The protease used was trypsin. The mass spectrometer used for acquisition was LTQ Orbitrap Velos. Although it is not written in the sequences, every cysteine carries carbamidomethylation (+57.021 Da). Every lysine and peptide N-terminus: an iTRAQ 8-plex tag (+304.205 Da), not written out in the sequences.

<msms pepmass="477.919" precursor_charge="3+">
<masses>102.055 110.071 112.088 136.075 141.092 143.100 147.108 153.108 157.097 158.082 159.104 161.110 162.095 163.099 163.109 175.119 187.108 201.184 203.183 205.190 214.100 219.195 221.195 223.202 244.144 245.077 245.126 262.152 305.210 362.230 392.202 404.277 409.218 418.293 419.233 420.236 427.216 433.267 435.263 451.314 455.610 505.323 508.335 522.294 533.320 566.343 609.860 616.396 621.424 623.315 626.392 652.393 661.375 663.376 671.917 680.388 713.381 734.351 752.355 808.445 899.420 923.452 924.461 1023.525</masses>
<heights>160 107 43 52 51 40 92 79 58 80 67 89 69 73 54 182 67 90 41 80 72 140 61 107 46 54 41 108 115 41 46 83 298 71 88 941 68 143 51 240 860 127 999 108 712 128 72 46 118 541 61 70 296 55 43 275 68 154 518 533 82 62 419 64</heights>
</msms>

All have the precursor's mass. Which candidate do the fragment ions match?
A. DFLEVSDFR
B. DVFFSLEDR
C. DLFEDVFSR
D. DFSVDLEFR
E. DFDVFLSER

DLFEDVFSR, candidate C.

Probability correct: 99%
Annotated peaks: y1 +R = 175.119; y2 +S = 262.152; y3 +F = 409.218; y5 +DV = 623.315; y6 +E = 752.355; y7 +F = 899.420; b1 +D = 420.236; b2 +L = 533.320; b3 +F = 680.388; b5 +ED = 924.461; b6 +V = 1023.525; y2-18 = 244.144; y2-17 = 245.126; y6-18 = 734.351; a2 = 505.323; a3 = 652.393; internal ED = 245.077; immonium E = 102.055; immonium R-17 = 112.088; intact tag = 305.210